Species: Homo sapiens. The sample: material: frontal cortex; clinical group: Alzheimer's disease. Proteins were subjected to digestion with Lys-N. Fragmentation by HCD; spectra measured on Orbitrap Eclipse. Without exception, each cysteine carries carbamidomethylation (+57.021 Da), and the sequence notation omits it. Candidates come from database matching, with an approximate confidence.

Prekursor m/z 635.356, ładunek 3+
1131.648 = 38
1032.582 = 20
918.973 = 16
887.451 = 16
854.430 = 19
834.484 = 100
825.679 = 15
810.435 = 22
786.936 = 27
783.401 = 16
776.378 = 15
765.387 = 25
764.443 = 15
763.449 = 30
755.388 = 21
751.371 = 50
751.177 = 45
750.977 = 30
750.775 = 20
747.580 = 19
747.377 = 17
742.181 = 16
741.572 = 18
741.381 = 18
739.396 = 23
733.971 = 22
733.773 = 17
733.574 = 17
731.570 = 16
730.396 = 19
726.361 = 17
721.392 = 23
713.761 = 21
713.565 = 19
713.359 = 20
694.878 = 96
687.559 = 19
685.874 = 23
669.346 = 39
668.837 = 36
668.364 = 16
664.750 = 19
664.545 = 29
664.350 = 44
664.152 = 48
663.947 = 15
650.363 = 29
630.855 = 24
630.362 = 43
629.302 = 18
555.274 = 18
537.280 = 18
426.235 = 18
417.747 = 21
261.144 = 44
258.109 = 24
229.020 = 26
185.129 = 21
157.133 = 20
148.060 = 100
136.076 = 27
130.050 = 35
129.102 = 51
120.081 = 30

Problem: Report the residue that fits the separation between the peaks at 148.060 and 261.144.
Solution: Measured gap 113.084 versus residue mass 113.084: a match to leucine or isoleucine (L/I).

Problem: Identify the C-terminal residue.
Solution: Glutamate (E).

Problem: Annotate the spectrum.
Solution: 148.060: y1 +E, 261.144: y2 +L, 537.280: b5, 650.363: b6 +I, 763.449: b7 +L, 834.484: b8 +A, 417.747: b8(2+), 1032.582: b10 +PT, 1131.648: b11 +V, 630.362: b12(2+) +Q, 694.878: b13(2+) +E, 786.936: b15(2+) +LA, 130.050: y1-H2O, 755.388: y7-H2O, 685.874: b13-H2O(2+), 426.235: int PTVQ, 555.274: int PTVQE, 668.364: int PTVQEL

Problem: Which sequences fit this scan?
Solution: KGHVDILAPTVQELAALE (99%)

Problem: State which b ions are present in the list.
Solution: b5, b6, b7, b8, b10, b11, b12, b13 and b15.

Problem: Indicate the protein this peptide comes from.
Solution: ATP-dependent RNA helicase DDX1 (DDX1, Q92499), residues 702 to 719.

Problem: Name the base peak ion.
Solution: You are looking at y1 at m/z 148.060, which corresponds to the last residue (E), charge 1+.